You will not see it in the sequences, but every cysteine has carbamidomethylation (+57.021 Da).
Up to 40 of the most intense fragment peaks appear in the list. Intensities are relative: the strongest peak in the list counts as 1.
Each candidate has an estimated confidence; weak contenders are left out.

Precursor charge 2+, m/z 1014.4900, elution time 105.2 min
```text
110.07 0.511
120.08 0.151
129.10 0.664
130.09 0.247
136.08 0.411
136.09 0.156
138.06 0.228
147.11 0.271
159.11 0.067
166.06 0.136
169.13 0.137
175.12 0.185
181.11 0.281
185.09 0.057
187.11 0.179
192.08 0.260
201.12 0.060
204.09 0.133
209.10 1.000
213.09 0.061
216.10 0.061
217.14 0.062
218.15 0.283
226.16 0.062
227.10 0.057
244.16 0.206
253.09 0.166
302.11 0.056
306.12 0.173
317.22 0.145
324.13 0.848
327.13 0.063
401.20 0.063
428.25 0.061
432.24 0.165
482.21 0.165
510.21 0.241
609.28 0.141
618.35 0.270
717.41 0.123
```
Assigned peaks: [(147.11, "y1"), (218.15, "y2"), (317.22, "y3"), (432.24, "y4"), (618.35, "y6"), (717.41, "y7"), (209.10, "b2"), (324.13, "b3"), (510.21, "b4"), (609.28, "b5"), (129.10, "y1-H2O"), (130.09, "y1-NH3"), (201.12, "y2-NH3"), (306.12, "b3-H2O"), (181.11, "a2"), (482.21, "a4"), (159.11, "internal VS-CO"), (187.11, "internal VS"), (253.09, "internal HD"), (302.11, "internal DW"), (401.20, "internal VSVD"), (428.25, "internal QTVV"), (110.07, "immonium H")]
Possible sequences:
1) AHDWVEEDQTVVSVDVAK via the M+1 peak: 90%
Calculated mass: 2025.9643 Da; Intensity explained: 72%; Cleavages seen: 10 of 17; Measured neutral mass: 2026.965 Da (M+1 peak); Order not shown by the fragments: A1-H2, E6-V11, S13-V14

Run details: The sample material stems from Homo sapiens. Proteolysis: trypsin. For these spectra the fragmentation method was HCD.